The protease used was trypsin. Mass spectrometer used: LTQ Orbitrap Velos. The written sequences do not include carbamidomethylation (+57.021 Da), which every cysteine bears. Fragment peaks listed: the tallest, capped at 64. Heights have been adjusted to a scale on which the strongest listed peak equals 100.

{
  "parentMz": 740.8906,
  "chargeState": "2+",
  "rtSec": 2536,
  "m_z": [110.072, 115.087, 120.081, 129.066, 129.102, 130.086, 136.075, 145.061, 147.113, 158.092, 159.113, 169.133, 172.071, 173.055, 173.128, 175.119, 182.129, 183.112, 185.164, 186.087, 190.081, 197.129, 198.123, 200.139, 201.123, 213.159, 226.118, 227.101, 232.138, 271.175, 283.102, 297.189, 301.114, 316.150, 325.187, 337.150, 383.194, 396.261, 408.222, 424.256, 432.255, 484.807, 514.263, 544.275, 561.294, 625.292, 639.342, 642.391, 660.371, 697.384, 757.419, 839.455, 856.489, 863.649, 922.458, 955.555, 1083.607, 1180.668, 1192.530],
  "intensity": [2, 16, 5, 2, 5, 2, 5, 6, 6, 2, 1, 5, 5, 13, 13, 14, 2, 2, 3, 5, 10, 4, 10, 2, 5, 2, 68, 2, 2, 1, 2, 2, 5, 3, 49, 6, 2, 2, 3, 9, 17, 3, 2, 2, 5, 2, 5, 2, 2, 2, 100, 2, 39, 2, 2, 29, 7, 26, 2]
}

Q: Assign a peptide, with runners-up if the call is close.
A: {"DGQPQVVPVEGSLR": "near certain, 99%"}

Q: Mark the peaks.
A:
175.12	y1+
432.26	y4+
561.29	y5+
660.37	y6+
757.42	y7+
856.49	y8+
955.56	y9+
1083.61	y10+
1180.67	y11+
173.06	b2+
301.11	b3+
625.29	b6+
158.09	y1-NH3+
271.18	y2-NH3+
544.28	y5-NH3+
839.46	y8-NH3+
283.10	b3-H2O+
145.06	a2+
169.13	int. VP-CO
173.13	int. SL-CO
183.11	int. SL-H2O
186.09	int. GQ
197.13	int. VP
198.12	int. QP-CO
201.12	int. SL
226.12	int. QP
325.19	int. PQV
383.19	int. PVEG
424.26	int. PQVV

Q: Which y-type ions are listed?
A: y1, y4, y5, y6, y7, y8, y9, y10 and y11.

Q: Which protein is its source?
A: Tenascin-X (TNXB, P22105), residues 1814 to 1827.